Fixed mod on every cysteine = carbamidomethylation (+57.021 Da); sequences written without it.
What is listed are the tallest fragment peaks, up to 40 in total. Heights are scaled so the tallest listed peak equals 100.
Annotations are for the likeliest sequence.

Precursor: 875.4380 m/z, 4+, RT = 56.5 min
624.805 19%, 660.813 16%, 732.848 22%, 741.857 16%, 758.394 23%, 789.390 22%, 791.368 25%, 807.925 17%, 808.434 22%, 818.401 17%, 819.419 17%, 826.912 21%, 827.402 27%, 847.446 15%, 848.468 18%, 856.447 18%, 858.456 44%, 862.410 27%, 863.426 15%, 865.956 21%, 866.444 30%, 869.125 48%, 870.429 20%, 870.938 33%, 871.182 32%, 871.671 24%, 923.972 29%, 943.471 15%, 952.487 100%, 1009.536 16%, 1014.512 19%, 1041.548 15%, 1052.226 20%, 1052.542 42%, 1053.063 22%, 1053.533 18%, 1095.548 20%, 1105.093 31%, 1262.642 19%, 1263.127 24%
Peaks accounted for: 791.368: y6; 862.410: y7; 758.394: y13 2+; 807.925: y14 2+; 858.456: y15 2+; 923.972: y16 2+; 952.487: y17 2+; 1052.542: y19 2+; 1095.548: y28 3+; 624.805: b10 2+; 741.857: b12 2+; 826.912: b14 2+; 1262.642: b22 2+; 943.471: y17-H2O 2+; 732.848: b12-H2O 2+; 789.390: b13-H2O 2+; 818.401: b14-NH3 2+; 870.938: parent-H2O 4+; 871.182: parent-NH3 4+; 808.434: y14 2+ isotope
Sequences that fit:
* DVMLENYRNLFSLGMTVSKPDLIACLEQNK (prob. 90%)
Theoretical neutral mass: 3497.7357 Da
Share of listed intensity explained: 57%
Bonds covered: 12 of 29
Measured neutral mass: 3497.723 Da

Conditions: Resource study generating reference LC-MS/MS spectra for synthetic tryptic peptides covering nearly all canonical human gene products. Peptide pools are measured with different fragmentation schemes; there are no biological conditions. The sample: run type: standard. How were the ions fragmented? By HCD. These are synthetic peptides, not a digest.